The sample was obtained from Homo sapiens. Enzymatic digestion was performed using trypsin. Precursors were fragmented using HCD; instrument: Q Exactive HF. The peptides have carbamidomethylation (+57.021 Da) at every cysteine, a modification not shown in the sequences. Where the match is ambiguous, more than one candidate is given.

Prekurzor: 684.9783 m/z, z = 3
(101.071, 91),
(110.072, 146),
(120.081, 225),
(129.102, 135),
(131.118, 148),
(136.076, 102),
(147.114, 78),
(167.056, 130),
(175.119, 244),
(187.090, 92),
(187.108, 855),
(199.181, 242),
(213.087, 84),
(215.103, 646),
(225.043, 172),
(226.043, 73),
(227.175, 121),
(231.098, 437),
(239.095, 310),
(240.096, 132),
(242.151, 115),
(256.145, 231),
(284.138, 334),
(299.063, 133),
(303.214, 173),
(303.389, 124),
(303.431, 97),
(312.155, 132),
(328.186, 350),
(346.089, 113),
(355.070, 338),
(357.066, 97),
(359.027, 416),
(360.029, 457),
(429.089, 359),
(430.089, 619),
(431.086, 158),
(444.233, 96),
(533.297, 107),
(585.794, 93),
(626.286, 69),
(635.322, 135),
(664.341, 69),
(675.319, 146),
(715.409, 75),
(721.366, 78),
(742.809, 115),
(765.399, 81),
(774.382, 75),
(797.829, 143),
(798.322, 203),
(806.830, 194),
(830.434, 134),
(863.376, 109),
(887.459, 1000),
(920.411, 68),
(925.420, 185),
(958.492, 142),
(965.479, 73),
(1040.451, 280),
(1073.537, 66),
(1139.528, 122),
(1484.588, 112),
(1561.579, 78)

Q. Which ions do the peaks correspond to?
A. [(175.119, "y1 +R"), (303.214, "y2 +K"), (533.297, "y4 +TE"), (664.341, "y5 +M"), (765.399, "y6 +T"), (925.420, "y7 +C"), (1040.451, "y8 +D"), (1139.528, "y9 +V"), (1484.588, "y12 +DDD"), (742.809, "y12++"), (806.830, "y13++ +Q"), (863.376, "y14++ +L"), (215.103, "b2 +DV"), (328.186, "b3 +I"), (797.829, "y13-H2O++"), (798.322, "y13-NH3++"), (187.108, "a2"), (346.089, "DDD internal"), (101.071, "Q immonium")]

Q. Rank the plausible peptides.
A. DVILQDDDVDCTMTEKR
Chance of being right: 0.99
Next best: none close